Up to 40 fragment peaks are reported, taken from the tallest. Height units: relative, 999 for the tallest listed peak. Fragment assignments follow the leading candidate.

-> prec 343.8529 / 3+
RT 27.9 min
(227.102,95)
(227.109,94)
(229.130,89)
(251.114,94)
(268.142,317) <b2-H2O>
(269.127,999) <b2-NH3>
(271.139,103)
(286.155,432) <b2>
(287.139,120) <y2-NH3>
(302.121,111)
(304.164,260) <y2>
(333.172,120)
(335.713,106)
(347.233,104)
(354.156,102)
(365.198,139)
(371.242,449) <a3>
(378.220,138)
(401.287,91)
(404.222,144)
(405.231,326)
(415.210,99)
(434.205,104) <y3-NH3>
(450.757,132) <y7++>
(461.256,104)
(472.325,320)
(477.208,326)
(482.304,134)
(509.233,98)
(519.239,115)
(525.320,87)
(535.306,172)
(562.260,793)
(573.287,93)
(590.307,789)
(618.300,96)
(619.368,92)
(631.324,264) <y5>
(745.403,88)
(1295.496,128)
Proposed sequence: ERIPT[Dehydrated]FER (0.85)
Calculated mass: 1028.5403 Da; Share of listed intensity explained: 36%; Bond coverage: 4 of 7; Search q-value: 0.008; Organism: Homo sapiens

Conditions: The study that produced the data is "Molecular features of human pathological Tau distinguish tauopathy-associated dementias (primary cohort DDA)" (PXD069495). Sample organism: Homo sapiens. The sample: material: cerebral cortex; clinical group: chronic traumatic encephalopathy; extract: sarkosyl-insoluble fraction. Digestion of the proteins employed trypsin. What were the spectra measured on? timsTOF Pro.